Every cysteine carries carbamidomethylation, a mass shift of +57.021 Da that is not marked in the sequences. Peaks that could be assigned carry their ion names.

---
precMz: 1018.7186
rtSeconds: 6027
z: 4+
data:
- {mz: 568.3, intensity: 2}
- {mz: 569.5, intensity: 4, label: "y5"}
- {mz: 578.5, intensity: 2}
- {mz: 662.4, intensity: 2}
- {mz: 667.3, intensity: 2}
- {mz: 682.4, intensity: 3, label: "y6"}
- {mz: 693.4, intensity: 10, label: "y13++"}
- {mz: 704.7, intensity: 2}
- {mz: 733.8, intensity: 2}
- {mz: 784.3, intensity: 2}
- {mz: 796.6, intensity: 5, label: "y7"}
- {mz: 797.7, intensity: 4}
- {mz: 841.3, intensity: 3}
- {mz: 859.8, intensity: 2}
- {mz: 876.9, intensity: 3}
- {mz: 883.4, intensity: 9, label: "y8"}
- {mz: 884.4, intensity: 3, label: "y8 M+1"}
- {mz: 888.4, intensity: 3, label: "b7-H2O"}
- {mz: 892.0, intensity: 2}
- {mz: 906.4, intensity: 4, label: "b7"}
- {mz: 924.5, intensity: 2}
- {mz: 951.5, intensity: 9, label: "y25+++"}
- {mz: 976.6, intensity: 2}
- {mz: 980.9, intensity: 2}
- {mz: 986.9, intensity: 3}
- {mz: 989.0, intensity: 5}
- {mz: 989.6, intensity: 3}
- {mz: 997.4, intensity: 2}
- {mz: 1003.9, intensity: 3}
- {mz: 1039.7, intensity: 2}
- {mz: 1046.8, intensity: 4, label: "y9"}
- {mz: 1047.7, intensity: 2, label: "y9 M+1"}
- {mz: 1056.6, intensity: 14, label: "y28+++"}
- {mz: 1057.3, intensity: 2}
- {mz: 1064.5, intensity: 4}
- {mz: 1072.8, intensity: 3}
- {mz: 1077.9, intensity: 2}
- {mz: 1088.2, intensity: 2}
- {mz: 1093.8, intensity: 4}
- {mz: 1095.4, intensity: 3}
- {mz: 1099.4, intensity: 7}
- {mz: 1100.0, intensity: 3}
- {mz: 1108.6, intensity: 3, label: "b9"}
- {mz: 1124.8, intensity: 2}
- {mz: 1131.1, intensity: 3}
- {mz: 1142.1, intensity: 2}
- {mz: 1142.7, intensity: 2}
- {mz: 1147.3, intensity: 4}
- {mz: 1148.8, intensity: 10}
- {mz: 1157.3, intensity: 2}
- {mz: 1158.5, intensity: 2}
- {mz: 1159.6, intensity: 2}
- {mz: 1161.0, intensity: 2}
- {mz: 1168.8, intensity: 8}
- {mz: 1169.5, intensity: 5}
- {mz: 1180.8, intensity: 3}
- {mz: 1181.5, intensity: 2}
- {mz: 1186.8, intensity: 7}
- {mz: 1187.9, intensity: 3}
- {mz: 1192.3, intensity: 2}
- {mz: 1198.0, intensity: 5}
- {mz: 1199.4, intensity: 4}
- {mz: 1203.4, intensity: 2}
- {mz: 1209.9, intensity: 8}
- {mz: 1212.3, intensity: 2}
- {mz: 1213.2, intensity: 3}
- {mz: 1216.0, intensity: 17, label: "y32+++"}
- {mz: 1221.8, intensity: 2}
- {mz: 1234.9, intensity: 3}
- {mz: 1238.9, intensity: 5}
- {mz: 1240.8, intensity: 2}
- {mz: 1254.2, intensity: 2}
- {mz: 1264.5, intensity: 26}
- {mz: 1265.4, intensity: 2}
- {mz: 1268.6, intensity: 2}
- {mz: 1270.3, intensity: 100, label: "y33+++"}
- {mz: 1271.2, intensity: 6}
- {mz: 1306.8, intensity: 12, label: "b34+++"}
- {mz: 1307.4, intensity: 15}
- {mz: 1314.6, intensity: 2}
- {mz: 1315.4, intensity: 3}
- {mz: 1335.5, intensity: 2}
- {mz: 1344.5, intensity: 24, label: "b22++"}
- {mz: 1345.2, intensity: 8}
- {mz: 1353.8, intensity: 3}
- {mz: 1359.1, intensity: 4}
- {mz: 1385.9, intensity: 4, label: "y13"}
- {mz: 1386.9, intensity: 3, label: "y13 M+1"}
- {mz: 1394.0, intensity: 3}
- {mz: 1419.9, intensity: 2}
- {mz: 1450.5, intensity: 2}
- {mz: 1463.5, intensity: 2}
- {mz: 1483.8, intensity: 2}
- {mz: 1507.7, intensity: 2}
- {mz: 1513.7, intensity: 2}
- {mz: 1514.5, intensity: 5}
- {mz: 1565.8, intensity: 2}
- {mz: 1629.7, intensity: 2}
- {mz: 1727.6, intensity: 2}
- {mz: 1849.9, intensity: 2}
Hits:
- TYYSDFESDIK(+8)SPNTEIYQHEMPGGQYSNLSQQAK(+8) (prob. 0.99)
Theoretical neutral mass: 4070.8451 Da
Share of listed intensity explained: 46%
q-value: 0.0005
Observed mass: 4070.845 Da
Residues the ladder does not order: T1-Y2, S4-E7, S8-D9, K11-M22, P23-Q26, S31-A34

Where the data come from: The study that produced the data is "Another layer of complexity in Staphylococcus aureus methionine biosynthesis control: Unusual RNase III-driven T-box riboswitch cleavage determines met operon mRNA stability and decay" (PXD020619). Organism of origin: Staphylococcus aureus subsp. aureus str. Newman. The peptides result from digestion with trypsin. Fragmentation = CID. Fragment masses are of low resolution, good to about 0.5 m/z.